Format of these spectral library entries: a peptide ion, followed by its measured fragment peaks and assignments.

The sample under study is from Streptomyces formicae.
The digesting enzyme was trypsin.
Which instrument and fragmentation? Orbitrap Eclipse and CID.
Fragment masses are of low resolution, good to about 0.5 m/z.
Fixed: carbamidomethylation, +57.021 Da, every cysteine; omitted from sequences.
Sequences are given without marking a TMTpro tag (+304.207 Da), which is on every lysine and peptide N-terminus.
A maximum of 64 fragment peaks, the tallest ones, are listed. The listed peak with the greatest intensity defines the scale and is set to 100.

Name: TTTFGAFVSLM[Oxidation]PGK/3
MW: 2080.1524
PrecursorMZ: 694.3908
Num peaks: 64
303.2 7
348.1 5
376.8 5 y4^2+
377.2 3
451.3 9 y1
476.7 3
477.3 3
508.4 4 y2
515.9 5 b7^2+
516.2 3
548.4 2
550.3 4
565.3 11 b8^2+
565.8 6
566.5 3
581.4 3
594.3 3
599.8 8
600.3 11 y8^2+ or b9-18^2+
605.4 100 y3
606.4 38 y3 isotope
607.3 6
609.3 11 b9^2+
633.8 8
634.3 6
654.5 5
656.4 26
656.8 33 b10-18^2+
657.4 11
657.9 5
659.9 20
665.3 11 b10^2+
665.9 10
673.3 6
673.7 7
674.2 9
677.0 9
685.5 8
709.4 3
710.0 3
729.9 3 b11-18^2+
738.5 2
738.9 41 b11^2+
739.4 67
739.9 16
742.6 4
743.0 2
752.5 16 y4
753.5 7 y4 isotope
883.5 5 b6
903.2 3
909.6 2
910.9 3
963.1 3
1030.6 5 b7
1031.6 4
1129.7 15 b8
1130.6 15
1131.6 3
1216.6 2 b9
1217.6 3
1233.6 3
1330.7 2
1477.7 2
Assignment confidence: confident

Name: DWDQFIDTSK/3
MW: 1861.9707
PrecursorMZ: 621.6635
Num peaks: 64
368.7 13
369.2 8
425.2 18
425.7 11
434.2 7
450.3 8
451.3 100 y1
452.3 32 y1 isotope
462.2 12
468.3 8
497.8 26
498.3 7
498.7 49 b5^2+
499.3 34
499.7 9
501.3 12
509.2 8
525.3 8
538.3 46 y2
539.3 18 y2 isotope
540.3 15
540.8 10
555.2 48
555.7 64 b6^2+
556.4 13
557.4 8
571.4 32
587.4 7
595.8 41
598.9 8
599.8 9
600.8 8
604.3 33
607.9 14
608.2 8
610.1 92
612.8 70 b7^2+
613.4 40
639.3 17 y3
654.8 13
663.3 29
663.8 55 b8^2+
664.4 22
675.3 25
675.8 16
689.4 10
697.7 33
698.3 95
699.0 28
706.8 9
707.3 25 b9^2+
707.8 8
736.4 34
737.3 17
754.4 41 y4
755.4 27
776.9 9
783.4 9
849.4 24 b4
850.3 18
996.4 24 b5
997.4 30
1109.6 8 b6
1110.4 11
Assignment confidence: confident

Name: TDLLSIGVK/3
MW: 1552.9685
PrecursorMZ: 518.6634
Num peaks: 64
281.0 2
339.1 6
342.2 3
355.2 6
360.7 9 y4^2+
374.2 2
388.2 3
404.2 6 y5^2+
407.2 4
408.5 10
411.7 20
417.7 4
418.3 2
439.4 3
451.3 88 y1
452.3 13 y1 isotope
458.2 3
461.2 3
463.5 11
464.8 3
465.3 70 b6-18^2+
465.8 21
469.4 94
474.3 15 b6^2+
474.8 5
483.3 3
493.8 3
502.3 5
502.8 93 b7^2+
503.3 30
504.8 6
506.7 6
508.3 2
509.9 12
512.6 3
538.3 2
550.4 31 y2
551.4 5 y2 isotope
551.8 3
552.3 100 b8^2+
552.8 39
553.5 2
573.7 11
574.3 22
589.4 4 y3-18
596.3 3
607.4 52 y3
608.3 11 y3 isotope
630.3 5
630.9 16
631.4 4
639.3 5
707.8 3
709.4 7
716.3 3
716.8 11
717.3 5
747.5 7 b4
816.4 10 b5-18
834.5 7 b5
877.5 2
881.4 2
937.5 28
1004.6 5 b7
Assignment confidence: confident